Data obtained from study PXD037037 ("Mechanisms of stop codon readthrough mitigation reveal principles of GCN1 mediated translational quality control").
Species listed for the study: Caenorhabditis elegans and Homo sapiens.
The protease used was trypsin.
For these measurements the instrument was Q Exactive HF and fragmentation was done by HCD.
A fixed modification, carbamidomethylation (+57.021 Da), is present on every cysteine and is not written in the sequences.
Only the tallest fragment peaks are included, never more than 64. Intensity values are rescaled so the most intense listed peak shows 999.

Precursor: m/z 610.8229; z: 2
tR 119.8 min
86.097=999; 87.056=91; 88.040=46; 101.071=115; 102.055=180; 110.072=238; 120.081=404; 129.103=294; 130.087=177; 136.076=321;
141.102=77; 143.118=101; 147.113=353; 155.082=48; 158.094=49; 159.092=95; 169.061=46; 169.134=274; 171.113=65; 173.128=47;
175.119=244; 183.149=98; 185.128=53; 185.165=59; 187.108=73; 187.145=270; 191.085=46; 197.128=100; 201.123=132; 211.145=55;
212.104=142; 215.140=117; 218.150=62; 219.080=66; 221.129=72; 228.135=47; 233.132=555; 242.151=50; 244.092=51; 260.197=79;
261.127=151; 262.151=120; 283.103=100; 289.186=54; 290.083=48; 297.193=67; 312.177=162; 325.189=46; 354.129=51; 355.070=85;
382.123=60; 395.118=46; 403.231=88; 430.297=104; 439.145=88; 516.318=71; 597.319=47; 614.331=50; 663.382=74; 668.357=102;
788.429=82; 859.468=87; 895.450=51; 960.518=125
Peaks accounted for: 147.113 = y1 | 260.197 = y2 | 788.429 = y7 | 859.468 = y8 | 960.518 = y9 | 261.127 = b2 | 129.103 = y1-H2O | 130.087 = y1-NH3 | 197.128 = b2-CH4SO | 233.132 = a2 | 86.097 = Imm-L/I | 88.040 = Imm-D | 159.092 = Imm-W
Matches:
- M[Oxidation]ITAGWDGLIK (confidence 99%)
PTMs: oxidation on M1
Calculated monoisotopic mass: 1219.6271 Da
Error: +3.4 ppm
Cleavages seen: 5 of 10
From protein: Pre-mRNA-processing factor 17 (prp-17, O44729)
Location: 554-564
Organism: Caenorhabditis elegans
Neutral mass: 1219.631 Da
Stretches of unproven order: M1-I2, G5-L9